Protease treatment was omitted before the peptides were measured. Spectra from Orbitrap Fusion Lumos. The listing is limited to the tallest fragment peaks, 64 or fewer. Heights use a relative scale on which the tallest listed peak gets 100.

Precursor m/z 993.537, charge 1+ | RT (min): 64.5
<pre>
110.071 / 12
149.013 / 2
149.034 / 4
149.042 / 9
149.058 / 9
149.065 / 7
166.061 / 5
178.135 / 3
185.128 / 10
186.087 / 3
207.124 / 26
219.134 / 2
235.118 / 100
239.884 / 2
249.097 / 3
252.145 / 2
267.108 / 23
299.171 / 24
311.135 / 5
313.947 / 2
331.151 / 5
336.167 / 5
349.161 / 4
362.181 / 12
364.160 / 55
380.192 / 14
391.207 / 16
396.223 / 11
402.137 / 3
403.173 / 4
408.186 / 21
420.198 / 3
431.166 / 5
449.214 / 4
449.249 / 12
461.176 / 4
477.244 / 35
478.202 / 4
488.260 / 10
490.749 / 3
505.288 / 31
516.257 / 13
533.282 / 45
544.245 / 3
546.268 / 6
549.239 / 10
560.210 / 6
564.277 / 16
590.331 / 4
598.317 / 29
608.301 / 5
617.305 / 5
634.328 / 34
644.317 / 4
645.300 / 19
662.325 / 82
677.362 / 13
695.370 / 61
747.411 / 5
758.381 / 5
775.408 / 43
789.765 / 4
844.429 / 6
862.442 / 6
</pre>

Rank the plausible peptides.
LANPHELSL
Probability correct: 0.99

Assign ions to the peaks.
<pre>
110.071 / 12 immonium H
149.013 / 2 unknown
149.034 / 4 unknown
149.042 / 9 unknown
149.058 / 9 unknown
149.065 / 7 unknown
166.061 / 5 unknown
178.135 / 3 unknown
185.128 / 10 b2
186.087 / 3 int. AN
207.124 / 26 int. PH-CO
219.134 / 2 y2
235.118 / 100 int. PH
239.884 / 2 unknown
249.097 / 3 int. HE-H2O
252.145 / 2 unknown
267.108 / 23 int. HE
299.171 / 24 b3
311.135 / 5 unknown
313.947 / 2 unknown
331.151 / 5 unknown
336.167 / 5 unknown
349.161 / 4 int. NPH
362.181 / 12 int. HEL-H2O
364.160 / 55 int. PHE
380.192 / 14 int. HEL
391.207 / 16 unknown
396.223 / 11 b4
402.137 / 3 unknown
403.173 / 4 unknown
408.186 / 21 unknown
420.198 / 3 int. ANPH
431.166 / 5 unknown
449.214 / 4 unknown
449.249 / 12 unknown
461.176 / 4 unknown
477.244 / 35 int. PHEL
478.202 / 4 int. NPHE
488.260 / 10 unknown
490.749 / 3 unknown
505.288 / 31 a5
516.257 / 13 b5-NH3
533.282 / 45 b5
544.245 / 3 unknown
546.268 / 6 unknown
549.239 / 10 unknown
560.210 / 6 unknown
564.277 / 16 int. PHELS
590.331 / 4 unknown
598.317 / 29 y5
608.301 / 5 unknown
617.305 / 5 unknown
634.328 / 34 a6
644.317 / 4 b6-H2O
645.300 / 19 b6-NH3
662.325 / 82 b6
677.362 / 13 y6-H2O
695.370 / 61 y6
747.411 / 5 a7
758.381 / 5 b7-NH3
775.408 / 43 b7
789.765 / 4 unknown
844.429 / 6 b8-H2O
862.442 / 6 b8
</pre>

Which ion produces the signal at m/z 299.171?
The m/z 299.171 peak is b3, meaning the first 3 residues (LAN), charge 1+.

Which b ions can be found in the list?
b2, b3, b4, b5, b6, b7 and b8.

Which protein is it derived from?
Protein DDI1 homolog 2 (DDI2, Q5TDH0), residues 143 to 151.